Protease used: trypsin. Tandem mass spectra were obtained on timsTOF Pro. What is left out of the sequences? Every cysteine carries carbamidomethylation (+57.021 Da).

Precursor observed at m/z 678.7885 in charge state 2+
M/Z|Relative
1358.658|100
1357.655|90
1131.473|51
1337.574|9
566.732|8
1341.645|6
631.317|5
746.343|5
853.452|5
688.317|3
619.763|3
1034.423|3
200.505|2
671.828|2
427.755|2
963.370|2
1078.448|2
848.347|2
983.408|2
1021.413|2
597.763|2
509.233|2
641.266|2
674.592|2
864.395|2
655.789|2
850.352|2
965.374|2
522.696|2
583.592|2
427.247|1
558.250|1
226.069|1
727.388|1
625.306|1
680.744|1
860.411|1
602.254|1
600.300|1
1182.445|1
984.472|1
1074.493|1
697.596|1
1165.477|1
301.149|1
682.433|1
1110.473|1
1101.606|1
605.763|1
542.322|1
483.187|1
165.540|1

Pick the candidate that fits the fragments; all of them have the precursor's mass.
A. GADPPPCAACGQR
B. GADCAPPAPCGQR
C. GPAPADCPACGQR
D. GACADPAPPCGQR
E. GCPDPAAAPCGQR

It's C: GPAPADCPACGQR. Matched fragment ions of the b and y series: 1 for A, 2 for B, 7 for C, 1 for D and 2 for E.

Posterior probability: 0.99
Ions assigned:
ion	m/z
y6	688.317
y7 +C	848.347
y8 +D	963.370
y9 +A	1034.423
y10 +P	1131.473
b6	509.233
b12	1182.445
y12-H2O^2	641.266